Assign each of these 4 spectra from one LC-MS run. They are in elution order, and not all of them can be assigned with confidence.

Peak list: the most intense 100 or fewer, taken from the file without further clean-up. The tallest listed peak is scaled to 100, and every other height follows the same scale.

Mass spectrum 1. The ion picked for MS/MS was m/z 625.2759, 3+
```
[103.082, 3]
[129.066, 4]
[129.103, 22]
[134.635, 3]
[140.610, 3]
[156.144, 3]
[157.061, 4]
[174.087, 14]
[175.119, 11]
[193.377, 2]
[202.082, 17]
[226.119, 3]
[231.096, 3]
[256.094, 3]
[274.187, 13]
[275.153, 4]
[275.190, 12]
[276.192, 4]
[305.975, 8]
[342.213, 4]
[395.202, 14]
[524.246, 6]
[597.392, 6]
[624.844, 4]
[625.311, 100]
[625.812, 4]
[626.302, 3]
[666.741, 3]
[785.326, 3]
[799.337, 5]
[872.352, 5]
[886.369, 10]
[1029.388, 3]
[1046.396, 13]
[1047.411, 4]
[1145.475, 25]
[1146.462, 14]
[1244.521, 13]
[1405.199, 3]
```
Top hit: NSADNKVVC[Carbamidomethyl]SC[Propionamide]TEGYR
Confidence in the match: 0.75
Not ruled out: something unlisted [0.25]
Matched peaks: a2 (174.087) | y1 (175.119) | b2 (202.082) | internal-TE (231.096) | b3-17 (256.094) | internal-NKV (342.213) | y3 (395.202) | y4 (524.246) | y6 (799.337) | y7 (886.369) | y8-17 (1029.388) | y8 (1046.396) | y9 (1145.475) | y10 (1244.521)

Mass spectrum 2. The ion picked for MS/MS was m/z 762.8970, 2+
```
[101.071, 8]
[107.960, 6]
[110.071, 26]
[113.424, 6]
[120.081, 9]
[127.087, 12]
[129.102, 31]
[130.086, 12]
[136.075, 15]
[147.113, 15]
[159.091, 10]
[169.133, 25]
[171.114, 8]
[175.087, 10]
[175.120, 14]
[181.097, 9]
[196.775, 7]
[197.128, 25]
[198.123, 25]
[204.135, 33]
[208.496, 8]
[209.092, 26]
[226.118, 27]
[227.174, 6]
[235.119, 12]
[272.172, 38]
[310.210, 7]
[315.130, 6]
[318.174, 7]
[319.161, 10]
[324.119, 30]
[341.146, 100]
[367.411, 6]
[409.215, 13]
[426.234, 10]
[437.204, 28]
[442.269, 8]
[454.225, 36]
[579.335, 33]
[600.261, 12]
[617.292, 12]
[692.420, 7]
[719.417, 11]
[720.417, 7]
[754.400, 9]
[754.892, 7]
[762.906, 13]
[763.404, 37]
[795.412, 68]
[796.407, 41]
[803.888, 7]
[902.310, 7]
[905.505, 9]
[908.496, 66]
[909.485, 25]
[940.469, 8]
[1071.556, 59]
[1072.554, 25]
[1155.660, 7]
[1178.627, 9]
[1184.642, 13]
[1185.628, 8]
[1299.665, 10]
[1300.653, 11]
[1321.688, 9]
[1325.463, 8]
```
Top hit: [Delta:H(2)C(2)]-QADLYISEGLHPR
Confidence in the match: 0.80
Not ruled out: something unlisted [0.20]
Matched peaks: imm(Q) (101.071) | imm(H) (110.071) | a1 (127.087) | imm(Y) (136.075) | internal-GL (171.114) | y1 (175.120) | a2 (198.123) | b2-17 (209.092) | b2 (226.118) | internal-HP (235.119) | y2 (272.172) | b3-17 (324.119) | b3 (341.146) | a4 (426.234) | b4-17 (437.204) | b4 (454.225) | y5 (579.335) | b5-17 (600.261) | b5 (617.292) | y7 (795.412) | y8 (908.496) | y9 (1071.556) | y9+i (1072.554) | y10 (1184.642) | y11 (1299.665)

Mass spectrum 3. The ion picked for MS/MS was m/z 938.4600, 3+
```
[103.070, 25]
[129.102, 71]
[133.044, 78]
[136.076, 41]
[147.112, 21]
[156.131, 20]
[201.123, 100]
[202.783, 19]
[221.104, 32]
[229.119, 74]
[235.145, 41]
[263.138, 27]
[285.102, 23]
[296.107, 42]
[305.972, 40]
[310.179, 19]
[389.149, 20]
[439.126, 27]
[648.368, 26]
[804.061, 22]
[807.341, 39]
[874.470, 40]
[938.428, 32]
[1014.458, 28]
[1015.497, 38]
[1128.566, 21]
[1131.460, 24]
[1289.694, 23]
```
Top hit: M[Oxidation]HFDFLIESC[Carbamidomethyl]QVGMVKPEPQIYK via the M+1 peak
Confidence in the match: 0.85
Not ruled out: something unlisted [0.15]
Matched peaks: y1-18 (129.102) | imm(C(cam)) (133.044) | imm(Y) (136.076) | y1 (147.112) | b2-64 (221.104) | b2 (285.102) | y2 (310.179) | y5 (648.368) | b6 (807.341) | y7 (874.470) | y11 (1289.694)

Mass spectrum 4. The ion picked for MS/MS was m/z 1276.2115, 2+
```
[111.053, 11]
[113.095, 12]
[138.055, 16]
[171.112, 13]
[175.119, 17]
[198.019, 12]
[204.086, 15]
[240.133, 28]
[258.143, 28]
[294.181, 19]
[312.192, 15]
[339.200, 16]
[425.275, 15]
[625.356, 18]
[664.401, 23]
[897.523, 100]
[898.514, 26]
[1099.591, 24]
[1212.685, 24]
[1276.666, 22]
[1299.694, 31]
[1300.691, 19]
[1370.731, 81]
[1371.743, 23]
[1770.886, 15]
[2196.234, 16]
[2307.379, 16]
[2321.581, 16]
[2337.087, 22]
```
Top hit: AVSVPLTLAETVASLW[Oxidation]PALQELAR
Confidence in the match: 0.40
Not ruled out: something unlisted [0.60]
Matched peaks: b2 (171.112) | y1 (175.119) | b3-18 (240.133) | b3 (258.143) | internal-PLT-18 (294.181) | internal-PLT (312.192) | b4-18 (339.200) | internal-PLTL (425.275) | internal-PLTLAE (625.356) | y8 (897.523) | y9 (1099.591) | y10 (1212.685) | y11 (1299.694) | y11+i (1300.691) | y12 (1370.731) | y12+i (1371.743)

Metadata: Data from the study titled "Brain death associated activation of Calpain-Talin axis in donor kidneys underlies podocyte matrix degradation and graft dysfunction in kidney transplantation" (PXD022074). The sample under study is from Homo sapiens. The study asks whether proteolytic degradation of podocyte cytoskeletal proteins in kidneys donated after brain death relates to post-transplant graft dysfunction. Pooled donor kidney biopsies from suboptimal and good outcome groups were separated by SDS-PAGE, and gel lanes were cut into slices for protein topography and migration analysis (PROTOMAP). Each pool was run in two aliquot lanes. Recorded for this sample: run type: fraction series; material: kidney cortex biopsy, pooled; fraction: gel slice 12. The digest was prepared with trypsin. MS instrument: Q Exactive HF.